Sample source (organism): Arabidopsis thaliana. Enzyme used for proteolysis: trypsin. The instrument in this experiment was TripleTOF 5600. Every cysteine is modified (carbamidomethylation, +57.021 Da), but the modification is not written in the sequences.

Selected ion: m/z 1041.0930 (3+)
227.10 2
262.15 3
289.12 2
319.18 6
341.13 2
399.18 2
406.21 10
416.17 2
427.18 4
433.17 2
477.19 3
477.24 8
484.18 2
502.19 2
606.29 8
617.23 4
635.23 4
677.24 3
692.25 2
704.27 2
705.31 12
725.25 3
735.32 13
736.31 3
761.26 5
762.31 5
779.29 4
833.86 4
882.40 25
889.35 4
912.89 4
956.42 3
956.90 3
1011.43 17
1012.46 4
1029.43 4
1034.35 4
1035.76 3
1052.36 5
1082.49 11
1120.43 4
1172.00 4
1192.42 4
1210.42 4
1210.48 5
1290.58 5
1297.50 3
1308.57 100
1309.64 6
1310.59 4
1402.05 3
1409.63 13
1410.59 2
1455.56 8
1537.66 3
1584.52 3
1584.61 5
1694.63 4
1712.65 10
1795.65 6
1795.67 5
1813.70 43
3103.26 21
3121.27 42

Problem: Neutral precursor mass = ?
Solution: Mass (neutral) 3120.257 Da, computed as (m/z − 1.00728) × 3.

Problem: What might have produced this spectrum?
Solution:
  GSGSSGSDGSSGEGTSGTEQTPEAEFEEASGSR | very strong, 99%

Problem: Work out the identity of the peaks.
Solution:
262.15,y2
319.18,y3
406.21,y4
477.24,y5
606.29,y6
735.32,y7
882.40,y8
1011.43,y9
1082.49,y10
1308.57,y12
1409.63,y13
705.31,y13²⁺
1537.66,y14
833.86,y15²⁺
912.89,y17²⁺
956.42,y18²⁺
1172.00,y23²⁺
289.12,b4
433.17,b6
635.23,b8
692.25,b9
779.29,b10
1210.42,b15
1297.50,b16
1455.56,b18
1584.61,b19
1712.65,b20
1813.70,b21
1290.58,y12-H2O
502.19,b7-H2O
761.26,b10-H2O
1034.35,b13-H2O
1192.42,b15-H2O
1694.63,b20-H2O
1795.67,b21-H2O
3121.27,prec
427.18,int. PEAE